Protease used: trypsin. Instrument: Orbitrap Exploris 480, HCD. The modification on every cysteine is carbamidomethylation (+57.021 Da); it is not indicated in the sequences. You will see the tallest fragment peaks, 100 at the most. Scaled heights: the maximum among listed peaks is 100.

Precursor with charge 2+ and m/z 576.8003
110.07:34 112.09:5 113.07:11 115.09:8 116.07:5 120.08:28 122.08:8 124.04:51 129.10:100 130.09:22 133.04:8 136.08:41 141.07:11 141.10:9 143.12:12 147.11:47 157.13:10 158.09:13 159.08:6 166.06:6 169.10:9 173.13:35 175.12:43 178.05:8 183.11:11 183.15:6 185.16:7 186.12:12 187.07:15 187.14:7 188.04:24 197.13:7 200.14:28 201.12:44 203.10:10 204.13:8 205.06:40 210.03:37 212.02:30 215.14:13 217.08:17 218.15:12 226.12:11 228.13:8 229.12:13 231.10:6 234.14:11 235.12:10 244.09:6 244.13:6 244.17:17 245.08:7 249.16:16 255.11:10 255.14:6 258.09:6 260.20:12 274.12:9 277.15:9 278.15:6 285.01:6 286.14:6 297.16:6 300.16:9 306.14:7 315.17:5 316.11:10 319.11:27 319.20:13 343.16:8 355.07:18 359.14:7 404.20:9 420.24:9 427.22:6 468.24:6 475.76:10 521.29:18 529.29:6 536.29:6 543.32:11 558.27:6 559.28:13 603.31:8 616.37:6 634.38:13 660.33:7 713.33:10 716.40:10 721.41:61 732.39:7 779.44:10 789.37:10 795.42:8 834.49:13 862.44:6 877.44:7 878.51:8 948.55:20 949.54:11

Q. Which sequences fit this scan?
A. GM[Oxidation]NISITTTAK
Probability: 99%
Not ruled out: none in contention

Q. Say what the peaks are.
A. y1-H2O = 129.10 | y7 = 721.41 | y1 = 147.11 | y2-NH3 = 201.12 | b2 = 205.06 | y2-H2O = 200.14 | b3 = 319.11 | y1-NH3 = 130.09 | y9 = 948.55 | y5 = 521.29 | y6 = 634.38 | y3 = 319.20 | y8 = 834.49 | y2 = 218.15 | b2-CH4SO = 141.07 | b3-CH4SO = 255.11 | y4 = 420.24 | int. NIS-H2O = 297.16 | y6-H2O = 616.37 | int. NIS = 315.17